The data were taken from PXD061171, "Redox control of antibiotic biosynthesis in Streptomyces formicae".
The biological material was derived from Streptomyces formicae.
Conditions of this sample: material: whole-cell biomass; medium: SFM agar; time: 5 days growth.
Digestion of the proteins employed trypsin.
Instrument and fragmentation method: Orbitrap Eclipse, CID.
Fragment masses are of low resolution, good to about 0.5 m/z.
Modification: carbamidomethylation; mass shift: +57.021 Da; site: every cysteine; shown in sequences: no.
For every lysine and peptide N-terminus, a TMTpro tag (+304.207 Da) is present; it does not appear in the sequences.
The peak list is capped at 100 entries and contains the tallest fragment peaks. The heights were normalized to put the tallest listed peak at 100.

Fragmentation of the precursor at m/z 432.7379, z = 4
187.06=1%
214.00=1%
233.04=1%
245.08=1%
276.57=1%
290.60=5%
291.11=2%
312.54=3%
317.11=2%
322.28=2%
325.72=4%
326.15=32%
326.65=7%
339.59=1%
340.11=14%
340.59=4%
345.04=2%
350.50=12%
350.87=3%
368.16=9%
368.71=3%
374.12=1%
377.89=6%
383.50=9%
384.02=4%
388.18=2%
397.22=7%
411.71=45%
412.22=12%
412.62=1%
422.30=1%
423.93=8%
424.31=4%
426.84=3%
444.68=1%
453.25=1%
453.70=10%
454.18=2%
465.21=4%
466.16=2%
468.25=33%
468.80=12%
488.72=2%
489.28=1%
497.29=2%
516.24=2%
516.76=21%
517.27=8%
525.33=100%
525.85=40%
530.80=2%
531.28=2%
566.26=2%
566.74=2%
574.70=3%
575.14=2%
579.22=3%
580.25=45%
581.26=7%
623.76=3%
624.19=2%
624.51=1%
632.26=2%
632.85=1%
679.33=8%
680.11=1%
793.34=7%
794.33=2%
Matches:
* CDVNLSLRPHGR 0.99
Mods: only the fixed ones
Backbone bonds with an ion: 6 of 11
From protein: Aspartyl/glutamyl-tRNA(Asn/Gln) amidotransferase subunit B (gatB, A0A291QGN3)
Protein positions: 219-230
Observed mass: 1726.922 Da
What each peak is: 340.11 [b3^2+], 350.50 [y9^3+], 368.16 [y6^2+], 383.50 [y10^3+], 411.71 [y7^2+], 453.70 [b5^2+], 465.21 [b1], 468.25 [y8^2+], 516.76 [y9-NH3^2+ or y9-H2O^2+], 525.33 [y9^2+], 580.25 [b2], 581.26 [b2 isotope], 679.33 [b3], 793.34 [b4], 794.33 [b4 isotope]